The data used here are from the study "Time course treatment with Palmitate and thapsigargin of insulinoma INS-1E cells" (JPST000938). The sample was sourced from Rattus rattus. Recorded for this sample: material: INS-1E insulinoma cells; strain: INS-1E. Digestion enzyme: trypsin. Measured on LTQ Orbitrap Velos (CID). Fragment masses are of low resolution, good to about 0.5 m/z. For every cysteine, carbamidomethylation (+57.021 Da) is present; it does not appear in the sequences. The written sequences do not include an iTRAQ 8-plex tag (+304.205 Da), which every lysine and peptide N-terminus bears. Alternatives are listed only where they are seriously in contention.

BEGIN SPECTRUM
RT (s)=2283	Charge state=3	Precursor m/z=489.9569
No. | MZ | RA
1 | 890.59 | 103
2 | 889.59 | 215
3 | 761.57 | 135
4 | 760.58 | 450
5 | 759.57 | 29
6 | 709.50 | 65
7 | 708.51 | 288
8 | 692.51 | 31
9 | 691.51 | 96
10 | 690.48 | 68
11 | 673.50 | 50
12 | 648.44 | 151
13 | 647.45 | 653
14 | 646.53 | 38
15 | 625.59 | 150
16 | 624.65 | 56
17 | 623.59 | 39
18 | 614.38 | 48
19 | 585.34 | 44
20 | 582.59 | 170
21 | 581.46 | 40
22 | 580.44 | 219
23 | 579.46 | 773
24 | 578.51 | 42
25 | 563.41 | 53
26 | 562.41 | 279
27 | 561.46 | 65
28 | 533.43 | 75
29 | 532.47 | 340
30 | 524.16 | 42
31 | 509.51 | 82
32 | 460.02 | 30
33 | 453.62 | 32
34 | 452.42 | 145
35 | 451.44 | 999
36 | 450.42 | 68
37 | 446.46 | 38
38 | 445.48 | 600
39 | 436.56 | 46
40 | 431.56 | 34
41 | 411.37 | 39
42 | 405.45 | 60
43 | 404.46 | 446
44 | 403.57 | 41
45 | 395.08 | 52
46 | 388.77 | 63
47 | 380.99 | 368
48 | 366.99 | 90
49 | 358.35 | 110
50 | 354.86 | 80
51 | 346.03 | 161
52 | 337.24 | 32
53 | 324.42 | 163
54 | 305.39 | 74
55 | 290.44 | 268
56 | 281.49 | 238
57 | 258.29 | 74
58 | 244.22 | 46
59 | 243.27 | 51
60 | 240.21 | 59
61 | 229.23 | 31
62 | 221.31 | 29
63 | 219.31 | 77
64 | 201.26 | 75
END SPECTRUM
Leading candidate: VQDLEQK (0.99)
PTMs: only the fixed ones | Chemical formula: C50[13C]14H110N16[15N]2O20 | Monoisotopic mass: 1466.8554 Da | Error: -4.5 ppm | Neutral mass: 1466.849 Da
Interpreted peaks: 290.44 y_2^2+; 324.42 b_3^2+; 354.86 y_3^2+; 380.99 b_4^2+; 404.46 b_1; 405.45 b_1 iso1; 411.37 y_4^2+; 445.48 b_5^2+; 451.44 y_1; 452.42 y_1 iso1; 509.51 b_6^2+; 532.47 b_2; 533.43 b_2 iso1; 561.46 y_2-H2O; 562.41 y_2-NH3; 563.41 y_2-NH3 iso1; 579.46 y_2; 580.44 y_2 iso1; 647.45 b_3; 648.44 b_3 iso1; 690.48 y_3-H2O; 691.51 y_3-NH3; 692.51 y_3-NH3 iso1; 708.51 y_3; 709.50 y_3 iso1; 760.58 b_4; 761.57 b_4 iso1; 889.59 b_5; 890.59 b_5 iso1